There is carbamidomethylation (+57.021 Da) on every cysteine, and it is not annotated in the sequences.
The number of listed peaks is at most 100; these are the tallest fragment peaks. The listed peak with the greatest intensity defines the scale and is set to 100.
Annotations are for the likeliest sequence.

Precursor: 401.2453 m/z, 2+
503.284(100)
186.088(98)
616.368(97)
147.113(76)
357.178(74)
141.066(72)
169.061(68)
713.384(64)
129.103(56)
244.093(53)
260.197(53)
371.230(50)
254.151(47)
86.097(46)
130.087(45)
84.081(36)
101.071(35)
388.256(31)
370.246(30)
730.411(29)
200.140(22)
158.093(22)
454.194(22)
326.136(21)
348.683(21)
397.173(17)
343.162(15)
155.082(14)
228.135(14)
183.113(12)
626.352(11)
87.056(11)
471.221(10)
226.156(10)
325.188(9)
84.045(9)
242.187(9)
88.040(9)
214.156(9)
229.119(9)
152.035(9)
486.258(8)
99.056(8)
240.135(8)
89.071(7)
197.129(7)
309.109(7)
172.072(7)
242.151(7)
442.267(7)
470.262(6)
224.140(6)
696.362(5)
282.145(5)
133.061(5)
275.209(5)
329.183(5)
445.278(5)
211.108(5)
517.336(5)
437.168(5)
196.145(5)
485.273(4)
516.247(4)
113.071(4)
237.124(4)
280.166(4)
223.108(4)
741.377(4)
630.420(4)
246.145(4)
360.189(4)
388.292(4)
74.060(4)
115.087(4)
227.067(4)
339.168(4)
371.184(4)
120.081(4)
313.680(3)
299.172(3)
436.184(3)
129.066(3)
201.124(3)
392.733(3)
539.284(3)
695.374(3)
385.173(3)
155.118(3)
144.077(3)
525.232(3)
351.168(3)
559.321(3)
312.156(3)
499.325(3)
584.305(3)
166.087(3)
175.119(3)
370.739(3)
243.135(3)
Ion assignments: {"147.11": "y(1)+", "260.20": "y(2)+", "388.26": "y(3)+", "503.28": "y(4)+", "616.37": "y(5)+", "129.10": "y(1)-H2O+", "130.09": "y(1)-NH3+", "242.19": "y(2)-H2O+", "370.25": "y(3)-H2O+", "371.23": "y(3)-NH3+", "485.27": "y(4)-H2O+", "486.26": "y(4)-NH3+", "392.73": "parent-NH3++", "357.18": "internal IN[Deamidated]Q", "470.26": "internal IN[Deamidated]QL", "84.05": "immonium Q-NH3", "84.08": "immonium K-NH3", "86.10": "immonium L/I", "101.07": "immonium Q"}
Leading candidate: KGIN[Deamidated]QLK
Confidence: 0.70
Next best: KGIN[Deamidated]LQK (0.05)
The order of two neighbouring residues is in doubt.
Measured neutral mass: 800.476 Da

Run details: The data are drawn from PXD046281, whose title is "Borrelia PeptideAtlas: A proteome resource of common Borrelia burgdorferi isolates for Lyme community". Species sampled: Borreliella burgdorferi. Sample conditions: run type: fraction series; strain: B31-5A4; extract: total proteome, high pH reversed-phase fractionation; fraction: fraction 8.